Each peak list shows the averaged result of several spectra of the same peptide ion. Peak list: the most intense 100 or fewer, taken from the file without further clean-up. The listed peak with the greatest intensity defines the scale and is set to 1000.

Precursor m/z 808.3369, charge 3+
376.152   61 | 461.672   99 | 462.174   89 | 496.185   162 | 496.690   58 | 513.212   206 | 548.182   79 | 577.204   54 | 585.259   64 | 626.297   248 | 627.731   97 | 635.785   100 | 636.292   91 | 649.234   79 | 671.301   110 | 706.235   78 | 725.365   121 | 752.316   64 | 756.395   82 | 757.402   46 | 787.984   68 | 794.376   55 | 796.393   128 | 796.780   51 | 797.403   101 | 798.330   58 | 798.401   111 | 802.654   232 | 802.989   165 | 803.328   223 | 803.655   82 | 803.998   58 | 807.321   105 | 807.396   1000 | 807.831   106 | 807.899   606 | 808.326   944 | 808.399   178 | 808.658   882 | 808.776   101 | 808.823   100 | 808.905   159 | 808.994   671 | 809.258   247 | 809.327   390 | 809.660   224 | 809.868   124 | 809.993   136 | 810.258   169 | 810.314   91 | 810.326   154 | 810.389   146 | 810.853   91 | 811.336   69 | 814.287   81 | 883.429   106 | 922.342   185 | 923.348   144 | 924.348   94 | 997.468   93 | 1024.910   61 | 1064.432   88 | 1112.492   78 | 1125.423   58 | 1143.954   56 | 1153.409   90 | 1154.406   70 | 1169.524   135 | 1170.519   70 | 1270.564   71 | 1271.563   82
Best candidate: HC(cam)SYTC(cam)IC(cam)ATGDNSAVLHYGH - 0.99
Chemical formula: C100H147N31O34S3
Calculated mass: 2421.9889 Da
Cleavages seen: 14 of 20
Order not fixed by the main ion series: H1-Y4, C6-I7, Y19-H21
Ion assignments: 376.152 is y3, 461.672 is b7++, 462.174 is b7++ isotope, 513.212 is y4, 548.182 is b4, 577.204 is b9++, 585.259 is y11++, 626.297 is y5, 627.731 is b10++, 635.785 is y12++, 636.292 is y12++ isotope, 649.234 is b5, 671.301 is y13++, 725.365 is y6, 796.393 is y7, 797.403 is y7 isotope, 802.654 is parent-NH3+++, 802.989 is parent-NH3+++ isotope, 803.328 is parent-NH3+++ 2nd isotope, 803.655 is parent-NH3+++ 3rd isotope, 808.326 is parent+++, 808.658 is parent+++ isotope, 814.287 is b14++, 883.429 is y8, 922.342 is b7, 923.348 is b7 isotope, 924.348 is b7 2nd isotope, 997.468 is y9, 1112.492 is y10, 1125.423 is a9, 1153.409 is b9, 1154.406 is b9 isotope, 1169.524 is y11, 1170.519 is y11 isotope, 1270.564 is y12, 1271.563 is y12 isotope

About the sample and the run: The sample was sourced from Zea mays. The technique used to fragment the peptides was CID.